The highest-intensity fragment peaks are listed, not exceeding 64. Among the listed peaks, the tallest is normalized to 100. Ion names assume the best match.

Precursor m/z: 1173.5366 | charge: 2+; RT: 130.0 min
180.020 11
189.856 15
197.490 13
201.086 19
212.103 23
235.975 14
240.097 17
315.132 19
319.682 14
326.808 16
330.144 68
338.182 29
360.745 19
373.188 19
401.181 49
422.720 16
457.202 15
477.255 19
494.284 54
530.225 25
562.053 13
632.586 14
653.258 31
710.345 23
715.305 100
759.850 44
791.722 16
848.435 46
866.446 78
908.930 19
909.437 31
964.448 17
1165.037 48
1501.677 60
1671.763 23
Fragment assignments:
338.18  y2 +YR
494.28  y3 +R
866.45  y7
759.85  y12(2+)
908.93  y15(2+) +QGL
330.14  b3 +[-17.0265]-QFA
401.18  b4 +A
530.23  b5 +E
715.31  b7 +QG
477.26  y3-NH3
848.44  y7-H2O
964.45  y8-NH3
1501.68  y12-NH3
1671.76  y14-NH3
373.19  a4
1165.04  precursor-NH3(2+)
201.09  internal AE
212.10  internal PN
315.13  internal EQG
653.26  internal PNYYD
909.44  y15(2+) 13C
Best match: [-17.0265]-QFAAEQGLPNYYDVGTDRYR
ID confidence: highly likely, 90%
Mods: cyclisation to pyroglutamate on the N-terminus
Monoisotopic mass: 2345.0713 Da
Matched intensity: 79%
Bond coverage: 8 of 19
Observed mass: 2345.059 Da
Stretches of unproven order: Q1-A3, Q6-G7, P9-D13, V14-D17, Y19-R20

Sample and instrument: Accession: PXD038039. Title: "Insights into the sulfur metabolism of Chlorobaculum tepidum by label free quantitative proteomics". Material from Chlorobaculum tepidum TLS was analysed. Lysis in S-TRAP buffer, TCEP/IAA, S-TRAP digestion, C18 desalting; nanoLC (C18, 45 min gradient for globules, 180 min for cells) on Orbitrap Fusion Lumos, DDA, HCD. Sample conditions: material: whole cell lysate; time: 20 hours post incubation. Peptides were generated by digestion with trypsin. Precursors were fragmented using HCD.